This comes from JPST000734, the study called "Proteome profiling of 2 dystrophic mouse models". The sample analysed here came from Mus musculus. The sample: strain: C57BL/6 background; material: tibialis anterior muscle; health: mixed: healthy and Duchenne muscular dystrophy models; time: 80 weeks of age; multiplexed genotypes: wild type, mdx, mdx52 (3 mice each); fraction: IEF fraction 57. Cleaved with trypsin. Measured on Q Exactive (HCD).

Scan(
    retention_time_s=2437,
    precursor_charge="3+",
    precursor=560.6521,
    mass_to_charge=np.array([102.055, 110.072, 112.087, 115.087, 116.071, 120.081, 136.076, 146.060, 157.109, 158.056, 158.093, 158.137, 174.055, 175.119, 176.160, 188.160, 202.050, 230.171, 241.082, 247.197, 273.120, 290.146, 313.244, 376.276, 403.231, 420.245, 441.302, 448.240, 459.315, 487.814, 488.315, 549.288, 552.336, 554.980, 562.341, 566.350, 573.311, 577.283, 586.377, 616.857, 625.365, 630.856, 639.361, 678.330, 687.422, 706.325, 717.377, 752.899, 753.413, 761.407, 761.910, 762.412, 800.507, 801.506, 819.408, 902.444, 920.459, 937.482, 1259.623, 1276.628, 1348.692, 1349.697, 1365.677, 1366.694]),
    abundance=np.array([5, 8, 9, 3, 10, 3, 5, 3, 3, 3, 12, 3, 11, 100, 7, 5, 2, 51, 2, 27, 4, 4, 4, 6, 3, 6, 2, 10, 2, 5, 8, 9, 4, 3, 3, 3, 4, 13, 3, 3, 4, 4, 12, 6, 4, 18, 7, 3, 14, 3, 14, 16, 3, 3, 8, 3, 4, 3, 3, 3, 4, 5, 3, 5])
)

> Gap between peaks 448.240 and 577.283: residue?
The step is 129.043; glutamate (E) has residue mass 129.043 and matches it.

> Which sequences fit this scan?
[+229.1629]-W[+31.9898]EELTK[+229.1629]LDR, strong, 90%

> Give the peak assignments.
102.055: Imm-E; 112.087: Imm-R-17; 157.109: y1-18; 158.093: y1-17; 175.119: y1; 230.171: cleaved tag; 273.120: y2-17; 290.146: y2; 403.231: y3; 420.245: a1; 441.302: int(TK[+229.1629]-18); 448.240: b1; 459.315: int(TK[+229.1629]); 487.814: y6^2; 549.288: a2; 552.336: y7^2; 554.980: precursor-17^3; 577.283: b2; 586.377: int(K[+229.1629]LD); 616.857: y8^2; 639.361: b6^2; 678.330: a3; 687.422: int(TK[+229.1629]LD); 706.325: b3; 753.413: b8^2; 819.408: b4; 902.444: b5-18; 920.459: b5

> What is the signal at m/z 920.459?
You are looking at b5 at m/z 920.459, which corresponds to the first 5 residues (WEELT), charge 1+.

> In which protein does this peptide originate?
Synemin (Synm, Q70IV5), residues 540 to 548.